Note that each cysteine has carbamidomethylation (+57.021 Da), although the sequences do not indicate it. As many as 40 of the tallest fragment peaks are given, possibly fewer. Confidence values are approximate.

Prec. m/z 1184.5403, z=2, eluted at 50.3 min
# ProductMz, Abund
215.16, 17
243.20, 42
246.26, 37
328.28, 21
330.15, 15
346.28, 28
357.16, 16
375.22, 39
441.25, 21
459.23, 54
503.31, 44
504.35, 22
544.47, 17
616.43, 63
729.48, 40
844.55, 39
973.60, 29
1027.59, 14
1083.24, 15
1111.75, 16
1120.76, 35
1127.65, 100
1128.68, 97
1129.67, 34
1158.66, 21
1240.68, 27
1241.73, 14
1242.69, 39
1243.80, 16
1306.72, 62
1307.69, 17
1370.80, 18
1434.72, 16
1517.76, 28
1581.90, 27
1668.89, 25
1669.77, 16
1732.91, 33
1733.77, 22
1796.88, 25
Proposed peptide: LETDISQM(+15.99)QGEM(+15.99)EDILQEAR
Match probability: 99%
Theoretical neutral mass: 2367.0570 Da
Precursor error: +3.8 ppm
Explained intensity: 49%
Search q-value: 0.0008
Protein's organism: Homo sapiens
Precursor neutral mass: 2367.066 Da
Order taken from the database: L1-E2, T3-D4, S6-Q7, G10-E11, A19-R20
Labelled peaks: y5 = 616.43, y11 = 1306.72, b4 = 459.23, y4 = 503.31, b2 = 243.20, y6 = 729.48, y7 = 844.55, y3 = 375.22, y2 = 246.26, y9 = 1120.76, y8 = 973.60, y13 = 1581.90, y15 = 1796.88, b4-H2O = 441.25, y11+i = 1307.69, a5 = 544.47, a2 = 215.16, y12 = 1434.72

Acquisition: The material is from Homo sapiens. Proteolysis: trypsin. Setup: Orbitrap Fusion Lumos, HCD. Expect fragment mass errors of up to 0.5 m/z.